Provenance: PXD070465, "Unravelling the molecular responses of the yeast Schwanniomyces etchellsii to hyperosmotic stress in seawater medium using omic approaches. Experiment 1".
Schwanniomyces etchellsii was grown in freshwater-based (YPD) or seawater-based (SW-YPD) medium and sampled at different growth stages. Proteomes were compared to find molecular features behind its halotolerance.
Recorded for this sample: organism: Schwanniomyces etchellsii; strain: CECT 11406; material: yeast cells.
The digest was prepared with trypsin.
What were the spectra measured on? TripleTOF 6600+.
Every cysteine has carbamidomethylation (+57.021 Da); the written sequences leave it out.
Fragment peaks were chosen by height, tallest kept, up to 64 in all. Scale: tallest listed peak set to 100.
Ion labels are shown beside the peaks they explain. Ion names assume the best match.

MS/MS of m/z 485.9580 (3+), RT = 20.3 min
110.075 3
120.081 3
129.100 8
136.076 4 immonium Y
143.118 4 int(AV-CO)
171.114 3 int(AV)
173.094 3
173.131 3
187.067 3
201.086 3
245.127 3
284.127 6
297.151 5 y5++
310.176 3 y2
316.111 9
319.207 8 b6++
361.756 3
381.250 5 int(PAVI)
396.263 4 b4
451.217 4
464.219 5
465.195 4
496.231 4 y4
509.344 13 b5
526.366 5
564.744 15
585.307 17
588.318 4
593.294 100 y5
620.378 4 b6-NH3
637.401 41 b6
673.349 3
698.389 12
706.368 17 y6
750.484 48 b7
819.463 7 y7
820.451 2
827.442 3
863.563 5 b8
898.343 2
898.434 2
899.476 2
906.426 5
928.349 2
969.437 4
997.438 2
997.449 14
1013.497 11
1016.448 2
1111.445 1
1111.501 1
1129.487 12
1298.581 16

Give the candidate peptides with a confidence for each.
KPAVIQILPADYK
Confidence: near certain
Other candidates: -

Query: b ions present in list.
b4, b5, b6, b7 and b8.